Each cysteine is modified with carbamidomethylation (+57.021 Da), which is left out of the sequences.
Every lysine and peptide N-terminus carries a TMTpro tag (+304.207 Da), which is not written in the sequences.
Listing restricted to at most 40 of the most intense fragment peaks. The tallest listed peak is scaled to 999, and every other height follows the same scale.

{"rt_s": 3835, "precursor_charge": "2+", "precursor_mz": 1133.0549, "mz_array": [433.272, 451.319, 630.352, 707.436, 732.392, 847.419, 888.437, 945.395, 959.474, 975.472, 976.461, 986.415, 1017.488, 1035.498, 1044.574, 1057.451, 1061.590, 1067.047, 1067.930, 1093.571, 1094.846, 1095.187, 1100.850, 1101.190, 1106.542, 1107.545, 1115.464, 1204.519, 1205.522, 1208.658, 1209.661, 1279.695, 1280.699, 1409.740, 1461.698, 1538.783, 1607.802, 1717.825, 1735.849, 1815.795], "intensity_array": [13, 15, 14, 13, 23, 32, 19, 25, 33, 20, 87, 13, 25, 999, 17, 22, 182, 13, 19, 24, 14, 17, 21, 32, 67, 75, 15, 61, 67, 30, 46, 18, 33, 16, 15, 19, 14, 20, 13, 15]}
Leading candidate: QQS(+79.97)EEAFPQEQQK (prob. 99%)
Formula: C82[13C]14H152N21[15N]4O35P | Calculated mass: 2264.0971 Da | Error: -0.8 ppm | Share of listed intensity explained: 30% | Protein: D-glucuronyl C5-epimerase (Glce, Q9EPS3) | Organism: Mus musculus | Neutral mass: 2264.095 Da
Labelled peaks:
  1061.590 y_6
  1107.545 b_7-H3PO4 iso1
  1106.542 b_7-H3PO4
  1205.522 b_7 iso1
  1204.519 b_7
  959.474 b_6-H3PO4
  1208.658 y_7
  1057.451 b_6
  888.437 b_5-H3PO4
  1279.695 y_8
  451.319 y_1
  1815.795 y_12-NH3
  630.352 b_3-H3PO4
  433.272 b_1
  986.415 b_5
  707.436 y_3

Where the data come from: The sample was prepared from Mus musculus. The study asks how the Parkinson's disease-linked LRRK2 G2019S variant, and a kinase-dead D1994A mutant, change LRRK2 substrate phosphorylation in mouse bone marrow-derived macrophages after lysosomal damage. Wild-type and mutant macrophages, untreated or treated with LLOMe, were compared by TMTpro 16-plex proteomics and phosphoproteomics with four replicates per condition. Conditions of this sample: material: bone marrow-derived macrophages. Protease: trypsin. Fragmentation was carried out by CID, with Orbitrap Eclipse as the instrument.